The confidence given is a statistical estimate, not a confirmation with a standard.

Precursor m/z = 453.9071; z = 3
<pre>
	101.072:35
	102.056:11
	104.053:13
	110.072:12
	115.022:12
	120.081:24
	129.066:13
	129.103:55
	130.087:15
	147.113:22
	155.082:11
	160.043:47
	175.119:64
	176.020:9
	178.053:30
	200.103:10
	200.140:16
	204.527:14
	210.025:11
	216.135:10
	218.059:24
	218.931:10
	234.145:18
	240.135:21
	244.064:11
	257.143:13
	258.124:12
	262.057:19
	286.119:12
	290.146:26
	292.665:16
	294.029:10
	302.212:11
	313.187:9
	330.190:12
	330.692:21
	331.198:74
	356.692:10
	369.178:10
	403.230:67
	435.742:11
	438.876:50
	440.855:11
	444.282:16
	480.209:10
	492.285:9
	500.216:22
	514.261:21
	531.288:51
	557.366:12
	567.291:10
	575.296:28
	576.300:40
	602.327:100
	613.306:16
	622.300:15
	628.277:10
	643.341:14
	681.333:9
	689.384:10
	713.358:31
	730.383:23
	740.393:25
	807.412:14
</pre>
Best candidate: QKEMLQAQLDR (99%)
Modified residues: none; Elemental formula: C56H98N18O19S; Calculated monoisotopic mass: 1358.6976 Da; Mass error: +1.3 ppm; Observed mass: 1358.699 Da; Order taken from the database: Q1-L5
Ion assignments: 101.072 = a1 | 102.056 = imm. E | 104.053 = imm. M | 175.119 = y1 | 240.135 = b2-NH3 | 257.143 = y4-H2O²⁺ | 290.146 = y2 | 313.187 = LQA internal | 356.692 = y6-H2O²⁺ | 369.178 = b3-NH3 | 403.230 = y3 | 500.216 = b4-NH3 | 514.261 = y4-NH3 | 531.288 = y4 | 602.327 = y5 | 613.306 = b5-NH3 | 713.358 = y6-NH3 | 730.383 = y6

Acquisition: Sample: Homo sapiens. Proteolysis: trypsin. Frag. method: HCD.